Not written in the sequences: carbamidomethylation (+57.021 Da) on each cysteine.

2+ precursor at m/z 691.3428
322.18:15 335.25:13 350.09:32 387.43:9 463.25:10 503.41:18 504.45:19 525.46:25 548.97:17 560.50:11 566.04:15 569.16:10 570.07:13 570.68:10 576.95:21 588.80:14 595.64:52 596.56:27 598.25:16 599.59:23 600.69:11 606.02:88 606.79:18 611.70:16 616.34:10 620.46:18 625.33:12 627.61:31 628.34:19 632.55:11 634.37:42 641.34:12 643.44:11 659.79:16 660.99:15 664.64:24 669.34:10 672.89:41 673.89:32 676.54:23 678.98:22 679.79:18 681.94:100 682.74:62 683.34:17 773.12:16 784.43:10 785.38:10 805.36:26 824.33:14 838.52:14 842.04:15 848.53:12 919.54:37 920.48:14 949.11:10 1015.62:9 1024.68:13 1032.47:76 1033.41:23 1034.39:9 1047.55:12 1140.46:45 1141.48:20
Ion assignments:
ion	m/z
a2	322.18
y3	335.25
b2	350.09
b3	463.25
parent-H2O 2+	681.94
y8	805.36
y9	919.54
y9 iso1	920.48
y10	1032.47
y10 iso1	1033.41
b9	1047.55
Best candidate: YWINNAGEVTSK (0.90)
Mods: none | Elemental formula: C62H92N16O20 | Matched intensity: 25% | Protein: Uncharacterized protein (KP509_24G066300, A0A8T2RW13) | Protein's organism: Ceratopteris richardii | Neutral mass: 1380.671 Da | Stretches of unproven order: Y1-W2, N5-V9, T10-K12

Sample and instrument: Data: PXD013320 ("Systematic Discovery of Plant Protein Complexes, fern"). The material is from Ceratopteris richardii. The sample: run type: fraction series; material: frond extract; extract: native extract, size exclusion chromatography. Digested with trypsin. These spectra were measured on Orbitrap Fusion. Fragments were measured at unit resolution, so match them within 0.5 m/z.